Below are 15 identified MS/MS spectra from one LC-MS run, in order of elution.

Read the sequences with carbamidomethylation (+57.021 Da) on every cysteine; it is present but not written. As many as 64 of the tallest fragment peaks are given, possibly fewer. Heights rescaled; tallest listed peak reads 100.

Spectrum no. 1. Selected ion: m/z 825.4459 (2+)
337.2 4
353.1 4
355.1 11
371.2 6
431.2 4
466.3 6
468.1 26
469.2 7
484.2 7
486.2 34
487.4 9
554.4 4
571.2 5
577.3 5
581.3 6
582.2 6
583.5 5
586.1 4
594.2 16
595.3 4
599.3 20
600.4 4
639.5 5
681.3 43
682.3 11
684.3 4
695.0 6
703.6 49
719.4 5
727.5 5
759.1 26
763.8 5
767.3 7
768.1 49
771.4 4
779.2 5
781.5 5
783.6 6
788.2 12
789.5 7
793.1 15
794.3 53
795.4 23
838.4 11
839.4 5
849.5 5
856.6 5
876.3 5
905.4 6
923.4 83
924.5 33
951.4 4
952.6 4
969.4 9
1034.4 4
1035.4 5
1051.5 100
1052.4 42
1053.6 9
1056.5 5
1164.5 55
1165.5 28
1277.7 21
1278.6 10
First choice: DEKLIKEISYQARG, probability 99%
Modifications: none; Matched intensity: 80%; Backbone bonds with an ion: 10 of 13; Protein match: Ubiquitin-activating enzyme E1 1 (ptr3, O94609); Protein's organism: Schizosaccharomyces pombe
Peaks accounted for: 1051.5 y9, 923.4 y8, 1164.5 y10, 794.3 y7, 768.1 y13++, 703.6 y12++, 681.3 y6, 1052.4 y9 isotope, 486.2 b4, 924.5 y8 isotope, 1165.5 y10 isotope, 468.1 b4-H2O, 795.4 y7 isotope, 1277.7 y11, 599.3 b5, 594.2 y5, 838.4 b7-H2O, 355.1 b3-H2O, 682.3 y6 isotope, 1278.6 y11 isotope, 487.4 b4 isotope, 969.4 b8, 581.3 b5-H2O, 905.4 y8-H2O, 577.3 y5-NH3, 639.5 y11++, 856.6 b7, 571.2 a5, 1056.5 b9, 600.4 b5 isotope, 1034.4 y9-NH3, 595.3 y5 isotope, 951.4 b8-H2O, 431.2 y4

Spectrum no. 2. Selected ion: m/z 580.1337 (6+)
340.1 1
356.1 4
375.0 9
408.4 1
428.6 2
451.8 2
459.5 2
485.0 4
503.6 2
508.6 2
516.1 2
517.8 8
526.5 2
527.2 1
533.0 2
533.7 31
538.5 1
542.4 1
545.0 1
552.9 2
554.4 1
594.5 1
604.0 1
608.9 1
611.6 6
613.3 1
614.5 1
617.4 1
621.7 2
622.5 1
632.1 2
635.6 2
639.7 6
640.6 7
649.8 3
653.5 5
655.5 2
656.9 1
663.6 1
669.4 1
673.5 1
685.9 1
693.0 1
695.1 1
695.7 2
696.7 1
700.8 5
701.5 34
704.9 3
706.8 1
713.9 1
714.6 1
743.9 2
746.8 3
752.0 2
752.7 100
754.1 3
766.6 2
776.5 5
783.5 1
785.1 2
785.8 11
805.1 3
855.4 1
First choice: DVCHLNLHKTFCIPHGGGGPGVGPICVKKHLA, probability 90%
Modifications: only the fixed ones; Matched intensity: 58%; Backbone bonds with an ion: 5 of 31; Protein match: Putative glycine dehydrogenase (decarboxylating), mitochondrial (gcv2, Q09785); Protein's organism: Schizosaccharomyces pombe
Peaks accounted for: 752.7 b21+++, 701.5 b19+++, 533.7 y9++, 785.8 b22+++, 375.0 b3

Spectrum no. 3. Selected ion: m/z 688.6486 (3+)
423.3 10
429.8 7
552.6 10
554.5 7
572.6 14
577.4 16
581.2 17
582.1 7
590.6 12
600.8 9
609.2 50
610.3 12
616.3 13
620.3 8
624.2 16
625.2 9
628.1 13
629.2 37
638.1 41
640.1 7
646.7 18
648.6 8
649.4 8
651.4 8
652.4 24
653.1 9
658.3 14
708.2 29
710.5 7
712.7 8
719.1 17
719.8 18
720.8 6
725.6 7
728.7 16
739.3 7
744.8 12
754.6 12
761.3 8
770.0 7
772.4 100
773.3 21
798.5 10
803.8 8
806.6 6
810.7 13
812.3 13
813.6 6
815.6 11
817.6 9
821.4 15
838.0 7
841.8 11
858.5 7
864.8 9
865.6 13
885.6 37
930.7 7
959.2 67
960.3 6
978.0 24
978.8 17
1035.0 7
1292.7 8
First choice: DFTRGNGTGGESIYGEKFE, probability 90%
Modifications: none; Matched intensity: 44%; Backbone bonds with an ion: 6 of 18; Protein match: 40 kDa peptidyl-prolyl cis-trans isomerase (wis2, Q11004); Protein's organism: Schizosaccharomyces pombe
Peaks accounted for: 772.4 y6, 959.2 b18++, 609.2 y5, 638.1 b13-H2O++, 885.6 y7 or b17++, 773.3 y6 isotope, 646.7 b13++, 728.7 b14++, 577.4 b5, 821.4 b16++ or a8, 744.8 y14++, 590.6 b12++, 610.3 y5 isotope, 423.3 y3, 1292.7 b13

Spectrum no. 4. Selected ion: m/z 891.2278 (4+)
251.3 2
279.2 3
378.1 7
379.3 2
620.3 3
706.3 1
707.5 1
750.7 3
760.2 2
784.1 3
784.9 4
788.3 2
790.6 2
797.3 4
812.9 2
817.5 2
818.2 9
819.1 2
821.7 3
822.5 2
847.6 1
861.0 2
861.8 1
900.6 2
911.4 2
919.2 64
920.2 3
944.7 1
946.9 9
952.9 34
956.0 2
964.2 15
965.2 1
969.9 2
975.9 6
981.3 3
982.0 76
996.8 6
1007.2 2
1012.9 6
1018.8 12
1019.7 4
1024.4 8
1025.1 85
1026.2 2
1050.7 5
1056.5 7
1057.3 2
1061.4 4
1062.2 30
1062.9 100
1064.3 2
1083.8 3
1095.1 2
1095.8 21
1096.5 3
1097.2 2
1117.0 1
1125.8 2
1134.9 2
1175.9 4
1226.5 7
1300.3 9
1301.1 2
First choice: DYVIESTGVFTTQETASAHLKGGAKRVIISAPSK, probability 99%
Modifications: none; Matched intensity: 49%; Backbone bonds with an ion: 11 of 33; Protein match: Glyceraldehyde-3-phosphate dehydrogenase 1 (tdh1, P78958); Protein's organism: Schizosaccharomyces pombe
Peaks accounted for: 1025.1 b29+++, 919.2 y27+++, 952.9 y28+++, 1062.2 y31+++, 1095.8 y32+++, 964.2 b9, 818.2 y24+++, 946.9 y28-NH3+++ or y28-H2O+++, 1024.4 y30+++, 378.1 b3, 1226.5 y12, 797.3 y8-NH3, 784.1 y23+++, 620.3 b5, 965.2 b9 isotope

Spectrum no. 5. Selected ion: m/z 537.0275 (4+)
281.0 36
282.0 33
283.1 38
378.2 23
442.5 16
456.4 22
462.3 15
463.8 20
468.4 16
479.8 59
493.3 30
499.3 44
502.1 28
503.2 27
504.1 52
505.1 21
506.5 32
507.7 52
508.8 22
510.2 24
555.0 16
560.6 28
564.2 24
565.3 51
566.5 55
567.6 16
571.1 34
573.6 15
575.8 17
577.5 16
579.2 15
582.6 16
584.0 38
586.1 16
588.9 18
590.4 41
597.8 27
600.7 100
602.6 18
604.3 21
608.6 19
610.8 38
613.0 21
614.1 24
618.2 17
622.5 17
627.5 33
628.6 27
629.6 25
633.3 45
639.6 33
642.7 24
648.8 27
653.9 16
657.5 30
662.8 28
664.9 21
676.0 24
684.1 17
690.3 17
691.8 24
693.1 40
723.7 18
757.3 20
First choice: DDM[+15.9949]AALQAGVHVVVGTPGRVH, probability 99%
Modifications: oxidation on M3; Matched intensity: 16%; Backbone bonds with an ion: 8 of 20; Protein match: ATP-dependent RNA helicase eIF4A (tif1, P47943); Protein's organism: Schizosaccharomyces pombe
Peaks accounted for: 566.5 y17+++, 565.3 y5, 633.3 b6, 693.1 y14++, 657.5 y13++, 378.2 b3, 613.0 b12++, 468.4 y4

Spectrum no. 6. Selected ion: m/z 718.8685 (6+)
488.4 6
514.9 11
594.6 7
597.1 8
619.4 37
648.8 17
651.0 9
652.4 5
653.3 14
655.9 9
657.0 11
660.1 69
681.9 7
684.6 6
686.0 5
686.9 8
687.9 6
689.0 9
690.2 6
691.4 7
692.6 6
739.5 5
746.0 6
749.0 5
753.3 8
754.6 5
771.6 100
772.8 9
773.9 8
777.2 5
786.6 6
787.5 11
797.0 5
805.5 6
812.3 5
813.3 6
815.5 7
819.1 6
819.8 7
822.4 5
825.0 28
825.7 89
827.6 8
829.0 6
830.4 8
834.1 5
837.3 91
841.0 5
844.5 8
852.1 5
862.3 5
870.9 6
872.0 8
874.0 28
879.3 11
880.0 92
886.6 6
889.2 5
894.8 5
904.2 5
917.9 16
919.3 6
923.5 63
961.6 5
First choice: DHISAAGPWLKYRGHLQNISNNYMIGAINAENGEANKLK, probability 90%
Modifications: none; Matched intensity: 19%; Backbone bonds with an ion: 4 of 38; Protein match: Aconitate hydratase, mitochondrial (SPAC24C9.06c, O13966); Protein's organism: Schizosaccharomyces pombe
Peaks accounted for: 771.6 y15++, 923.5 b24+++, 651.0 y12++, 689.0 y19+++, 652.4 b7

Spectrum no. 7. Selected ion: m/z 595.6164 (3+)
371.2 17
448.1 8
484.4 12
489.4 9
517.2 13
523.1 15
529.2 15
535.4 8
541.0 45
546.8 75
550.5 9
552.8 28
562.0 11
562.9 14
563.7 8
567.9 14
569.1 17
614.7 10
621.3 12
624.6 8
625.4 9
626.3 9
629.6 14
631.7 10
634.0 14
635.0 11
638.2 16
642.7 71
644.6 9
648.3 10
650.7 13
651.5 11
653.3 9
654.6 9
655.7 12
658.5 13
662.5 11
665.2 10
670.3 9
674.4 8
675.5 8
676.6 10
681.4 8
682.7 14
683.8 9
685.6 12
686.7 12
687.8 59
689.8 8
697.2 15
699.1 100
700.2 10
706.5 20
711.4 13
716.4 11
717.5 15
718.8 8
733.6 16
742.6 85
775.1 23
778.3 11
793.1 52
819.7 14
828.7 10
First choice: [+42.0106]-SATSINPNNWHWTSK, probability 99%
Modifications: acetylation on the N-terminus; Matched intensity: 28%; Backbone bonds with an ion: 6 of 14; Protein match: Uncharacterized protein C1711.08 (SPBC1711.08, Q9P782); Protein's organism: Schizosaccharomyces pombe
Peaks accounted for: 699.1 y11++, 742.6 y12++, 642.7 y10++, 793.1 y13++, 658.5 y5, 828.7 y14++

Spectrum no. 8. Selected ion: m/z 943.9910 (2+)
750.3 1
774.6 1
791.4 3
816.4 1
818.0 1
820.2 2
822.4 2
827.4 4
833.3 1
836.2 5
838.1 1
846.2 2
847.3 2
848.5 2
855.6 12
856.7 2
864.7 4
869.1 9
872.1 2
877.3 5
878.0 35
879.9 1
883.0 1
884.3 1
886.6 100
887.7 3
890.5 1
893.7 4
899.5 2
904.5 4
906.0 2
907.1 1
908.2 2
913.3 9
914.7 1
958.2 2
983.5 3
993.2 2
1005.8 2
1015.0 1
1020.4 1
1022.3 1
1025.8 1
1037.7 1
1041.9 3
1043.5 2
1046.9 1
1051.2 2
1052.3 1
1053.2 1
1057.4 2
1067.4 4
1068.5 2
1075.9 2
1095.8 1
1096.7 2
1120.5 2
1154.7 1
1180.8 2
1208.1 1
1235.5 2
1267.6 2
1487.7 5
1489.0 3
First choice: DQRGYSLYIRPTFIGT, probability 99%
Modifications: none; Matched intensity: 55%; Backbone bonds with an ion: 6 of 15; Protein match: Branched-chain-amino-acid aminotransferase, mitochondrial (eca39, O14370); Protein's organism: Schizosaccharomyces pombe
Peaks accounted for: 886.6 y15++, 878.0 y15-H2O++, 1487.7 y13, 1067.4 y9, 904.5 y8, 791.4 y7, 983.5 b8, 1267.6 y11, 1068.5 y9 isotope

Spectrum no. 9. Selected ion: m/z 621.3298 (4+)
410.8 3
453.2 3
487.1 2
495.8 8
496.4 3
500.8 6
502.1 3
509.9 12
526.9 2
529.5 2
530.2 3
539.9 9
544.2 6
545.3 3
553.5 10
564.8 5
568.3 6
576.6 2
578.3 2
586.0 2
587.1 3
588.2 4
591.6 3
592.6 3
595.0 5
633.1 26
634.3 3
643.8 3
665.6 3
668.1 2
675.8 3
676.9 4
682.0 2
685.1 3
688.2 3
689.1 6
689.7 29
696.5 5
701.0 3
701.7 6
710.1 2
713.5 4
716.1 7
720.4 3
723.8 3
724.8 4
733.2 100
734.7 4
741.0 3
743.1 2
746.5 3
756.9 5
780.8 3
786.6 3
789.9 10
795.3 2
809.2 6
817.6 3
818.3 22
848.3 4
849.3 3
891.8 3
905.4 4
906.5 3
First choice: DVRCLGFGLSLERPTMIKYGVA, probability 99%
Modifications: only the fixed ones; Matched intensity: 53%; Backbone bonds with an ion: 5 of 21; Protein match: Phenylalanine--tRNA ligase alpha subunit (frs2, O42870); Protein's organism: Schizosaccharomyces pombe
Peaks accounted for: 733.2 y13++, 689.7 y12++, 633.1 y11++, 818.3 y15++, 509.9 b9++, 789.9 y14++ or y21+++, 553.5 b10++, 539.9 y15-H2O+++, 905.4 b8

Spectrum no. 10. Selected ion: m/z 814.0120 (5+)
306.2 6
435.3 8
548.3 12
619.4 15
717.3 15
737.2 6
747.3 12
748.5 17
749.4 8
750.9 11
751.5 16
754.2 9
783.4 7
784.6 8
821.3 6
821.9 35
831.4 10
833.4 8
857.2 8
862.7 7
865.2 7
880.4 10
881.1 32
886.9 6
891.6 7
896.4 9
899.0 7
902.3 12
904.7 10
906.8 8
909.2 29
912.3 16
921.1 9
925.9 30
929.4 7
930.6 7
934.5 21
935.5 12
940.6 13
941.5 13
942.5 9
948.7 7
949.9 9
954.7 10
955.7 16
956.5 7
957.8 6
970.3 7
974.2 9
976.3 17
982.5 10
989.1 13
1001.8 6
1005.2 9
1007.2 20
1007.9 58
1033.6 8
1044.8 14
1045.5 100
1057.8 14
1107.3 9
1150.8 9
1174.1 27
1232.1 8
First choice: DSRGNPTVEVDLTTETGIHRAIVPSGASTGIWEALEMR, probability 90%
Modifications: none; Matched intensity: 27%; Backbone bonds with an ion: 12 of 37; Protein match: Enolase 1-1 (eno101, P40370); Protein's organism: Schizosaccharomyces pombe
Peaks accounted for: 821.9 b23+++, 925.9 b27+++, 909.2 y17++, 934.5 y7, 748.5 y6, 619.4 y5, 548.3 y4, 935.5 y7 isotope, 750.9 b21+++, 954.7 b28+++, 1107.3 b32+++, 749.4 y6 isotope, 435.3 y3, 784.6 y22+++, 886.9 b17++, 306.2 y2

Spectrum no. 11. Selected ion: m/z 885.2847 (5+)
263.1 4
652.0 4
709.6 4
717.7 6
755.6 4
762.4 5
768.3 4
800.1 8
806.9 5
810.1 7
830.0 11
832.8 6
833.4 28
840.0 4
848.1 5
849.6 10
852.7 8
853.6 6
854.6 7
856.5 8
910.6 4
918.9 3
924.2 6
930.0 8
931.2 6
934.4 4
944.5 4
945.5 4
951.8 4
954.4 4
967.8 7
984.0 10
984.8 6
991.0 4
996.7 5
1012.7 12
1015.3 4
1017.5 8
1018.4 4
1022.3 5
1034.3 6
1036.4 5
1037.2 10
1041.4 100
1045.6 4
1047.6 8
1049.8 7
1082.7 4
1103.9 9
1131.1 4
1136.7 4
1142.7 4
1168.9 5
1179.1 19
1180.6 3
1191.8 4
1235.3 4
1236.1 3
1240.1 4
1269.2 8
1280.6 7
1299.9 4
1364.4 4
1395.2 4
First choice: DIKAAKPKPENKLTYQQLTDLYVELSKKYPIVSIEDPF, probability 90%
Modifications: none; Matched intensity: 11%; Backbone bonds with an ion: 6 of 37; Protein match: Enolase 1-1 (eno101, P40370); Protein's organism: Schizosaccharomyces pombe
Peaks accounted for: 1179.1 y20++, 849.6 b15++, 852.7 b8, 930.0 b24+++, 263.1 y2, 1235.3 y21++

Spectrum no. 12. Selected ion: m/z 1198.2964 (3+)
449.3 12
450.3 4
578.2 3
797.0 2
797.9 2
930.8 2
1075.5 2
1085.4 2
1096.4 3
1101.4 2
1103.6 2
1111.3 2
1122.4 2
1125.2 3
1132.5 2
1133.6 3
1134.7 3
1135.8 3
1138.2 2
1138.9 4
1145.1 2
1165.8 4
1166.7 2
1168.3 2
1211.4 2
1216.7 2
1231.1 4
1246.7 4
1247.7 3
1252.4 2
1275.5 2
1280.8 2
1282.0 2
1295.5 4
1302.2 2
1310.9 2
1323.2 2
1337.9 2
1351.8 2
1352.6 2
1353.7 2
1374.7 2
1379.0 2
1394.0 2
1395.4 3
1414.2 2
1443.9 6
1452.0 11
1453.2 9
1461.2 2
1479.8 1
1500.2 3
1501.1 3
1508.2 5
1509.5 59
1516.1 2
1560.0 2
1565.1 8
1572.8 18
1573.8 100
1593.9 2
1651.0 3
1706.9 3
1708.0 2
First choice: DNPAALKEQELAAQLNPESEVVLKNSIIEPGIY, probability 90%
Modifications: none; Matched intensity: 50%; Backbone bonds with an ion: 9 of 32; Protein match: Probable glutamine--tRNA ligase (qrs1, Q9Y7Y8); Protein's organism: Schizosaccharomyces pombe
Peaks accounted for: 1573.8 y14, 1572.8 b29++, 449.3 y4, 1452.0 b27++, 1508.2 b28++, 1246.7 y11, 450.3 y4 isotope, 1231.1 b23++, 1133.6 y10, 1706.9 b16, 1395.4 b26++, 578.2 y5, 1134.7 y10 isotope, 1096.4 b10, 1247.7 y11 isotope, 1708.0 b16 isotope

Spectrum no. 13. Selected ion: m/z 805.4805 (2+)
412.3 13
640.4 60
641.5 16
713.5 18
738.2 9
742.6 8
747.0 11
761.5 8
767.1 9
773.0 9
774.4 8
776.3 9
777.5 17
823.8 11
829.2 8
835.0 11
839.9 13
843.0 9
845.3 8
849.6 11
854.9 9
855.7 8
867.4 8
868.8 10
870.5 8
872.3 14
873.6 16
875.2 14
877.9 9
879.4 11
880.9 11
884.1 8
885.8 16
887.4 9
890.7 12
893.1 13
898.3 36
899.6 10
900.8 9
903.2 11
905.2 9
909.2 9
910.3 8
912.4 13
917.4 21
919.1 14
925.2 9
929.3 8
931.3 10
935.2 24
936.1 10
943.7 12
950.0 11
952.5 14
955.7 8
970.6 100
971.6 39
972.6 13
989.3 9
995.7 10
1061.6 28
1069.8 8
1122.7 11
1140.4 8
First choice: DLKIAVPGGLIGVGTTV, probability 90%
Modifications: none; Matched intensity: 28%; Backbone bonds with an ion: 3 of 16; Protein match: Eukaryotic translation initiation factor 2 subunit gamma (tif213, Q09130); Protein's organism: Schizosaccharomyces pombe
Peaks accounted for: 970.6 y11, 640.4 b6, 971.6 y11 isotope, 777.5 b8-NH3, 873.6 y10, 641.5 b6 isotope, 1069.8 y12

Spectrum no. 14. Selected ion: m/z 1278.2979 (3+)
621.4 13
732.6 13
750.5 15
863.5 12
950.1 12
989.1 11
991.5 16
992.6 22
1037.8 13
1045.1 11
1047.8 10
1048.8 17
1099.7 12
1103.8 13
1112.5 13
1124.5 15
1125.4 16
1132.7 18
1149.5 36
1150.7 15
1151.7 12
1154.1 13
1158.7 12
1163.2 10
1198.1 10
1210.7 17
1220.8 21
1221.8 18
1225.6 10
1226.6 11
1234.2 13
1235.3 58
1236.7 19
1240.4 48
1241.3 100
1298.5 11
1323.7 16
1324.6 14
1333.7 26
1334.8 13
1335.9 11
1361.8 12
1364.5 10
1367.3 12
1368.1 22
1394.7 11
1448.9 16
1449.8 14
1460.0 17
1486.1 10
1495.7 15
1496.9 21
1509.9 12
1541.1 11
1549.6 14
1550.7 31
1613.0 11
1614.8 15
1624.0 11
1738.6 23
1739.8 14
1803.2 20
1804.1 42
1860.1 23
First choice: DIKEKLCYVALDFEQELQTAAQSSSLEKSYELP, probability 90%
Modifications: only the fixed ones; Matched intensity: 26%; Backbone bonds with an ion: 8 of 32; Protein match: Actin (act1, P10989); Protein's organism: Schizosaccharomyces pombe
Peaks accounted for: 1240.4 y32+++ or b32+++, 1149.5 b9, 1333.7 b11, 1220.8 b10, 1803.2 y31++ or b31++, 1221.8 b10 isotope, 1132.7 b9-NH3, 1448.9 b12, 1150.7 b9 isotope, 1449.8 b12 isotope, 1549.6 b27++, 1334.8 b11 isotope, 1112.5 b18++, 1509.9 y14, 1198.1 b20++

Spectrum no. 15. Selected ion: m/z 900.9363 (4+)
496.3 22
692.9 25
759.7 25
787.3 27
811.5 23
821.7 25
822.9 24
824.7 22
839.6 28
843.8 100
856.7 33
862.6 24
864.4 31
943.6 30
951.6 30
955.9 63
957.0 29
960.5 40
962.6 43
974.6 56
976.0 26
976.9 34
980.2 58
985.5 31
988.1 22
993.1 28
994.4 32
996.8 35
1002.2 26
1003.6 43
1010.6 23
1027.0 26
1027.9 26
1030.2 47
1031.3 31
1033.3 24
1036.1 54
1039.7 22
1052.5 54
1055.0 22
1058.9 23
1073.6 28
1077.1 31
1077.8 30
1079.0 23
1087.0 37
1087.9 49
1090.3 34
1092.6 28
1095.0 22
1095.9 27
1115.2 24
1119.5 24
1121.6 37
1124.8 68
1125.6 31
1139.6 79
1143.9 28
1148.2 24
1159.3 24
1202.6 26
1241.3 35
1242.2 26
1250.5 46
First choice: DPIGITTLYQGFSSDSPDTAYFASELKALHPVC, probability 90%
Modifications: only the fixed ones; Matched intensity: 14%; Backbone bonds with an ion: 7 of 32; Protein match: Probable asparagine synthetase [glutamine-hydrolyzing] (asn1, P78753); Protein's organism: Schizosaccharomyces pombe
Peaks accounted for: 974.6 b9, 1036.1 y28+++, 1250.5 y23++, 1003.6 y18++, 1092.6 y30+++, 1148.2 y21++, 811.5 b8, 496.3 b5

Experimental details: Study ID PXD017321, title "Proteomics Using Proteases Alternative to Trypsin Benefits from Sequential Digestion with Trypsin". The sample was obtained from Schizosaccharomyces pombe OY26. Sample details: strain: oy26; material: whole cell lysate; extract: in-gel digest with AspN. The proteins had been digested by Asp-N. Peptides were fragmented with CID and the spectra were recorded on LTQ Orbitrap Elite. Fragment masses are of low resolution, good to about 0.5 m/z.